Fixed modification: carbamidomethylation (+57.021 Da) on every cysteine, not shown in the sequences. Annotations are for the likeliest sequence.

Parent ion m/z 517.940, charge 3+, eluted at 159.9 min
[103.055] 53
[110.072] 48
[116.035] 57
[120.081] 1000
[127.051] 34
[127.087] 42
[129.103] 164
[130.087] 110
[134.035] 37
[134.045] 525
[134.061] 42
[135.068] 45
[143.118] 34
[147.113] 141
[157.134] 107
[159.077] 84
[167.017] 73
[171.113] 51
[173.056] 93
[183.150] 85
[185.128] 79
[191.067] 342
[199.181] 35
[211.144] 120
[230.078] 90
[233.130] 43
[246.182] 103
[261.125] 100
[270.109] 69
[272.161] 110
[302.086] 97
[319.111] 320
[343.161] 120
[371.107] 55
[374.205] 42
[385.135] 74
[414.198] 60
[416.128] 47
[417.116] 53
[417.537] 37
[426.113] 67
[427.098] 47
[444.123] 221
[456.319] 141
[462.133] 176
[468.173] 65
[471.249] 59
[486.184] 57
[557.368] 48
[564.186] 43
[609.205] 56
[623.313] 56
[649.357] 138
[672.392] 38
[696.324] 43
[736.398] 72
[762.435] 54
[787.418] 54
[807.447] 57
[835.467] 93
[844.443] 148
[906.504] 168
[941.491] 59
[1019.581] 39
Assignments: Imm-H = 110.072, y1-H2O = 116.035, y1 = 134.045, y2-H2O = 173.056, y2 = 191.067, int IND = 343.161, int AIND = 414.198, b5 = 623.313, b6 = 736.398, b7 = 835.467, b8 = 906.504, b9 = 1019.581
Proposed sequence: KHDIEIVAINDLGD - confident
PTMs: none
Formula: C67H110N18O24
Calculated monoisotopic mass: 1550.7940 Da
Intensity explained: 25%
Protein match: Glyceraldehyde-3-phosphate dehydrogenase (gap, A0ABR4R983)
Taxon: Bordetella bronchiseptica
Measured neutral mass: 1550.798 Da
Termini: one end was not made by the enzyme
Order taken from the database: K1-E5, N10-L12

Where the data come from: Sampled organism(s): Bordetella bronchiseptica. Enzyme used for proteolysis: trypsin. Measurements were performed with Q Exactive as the instrument.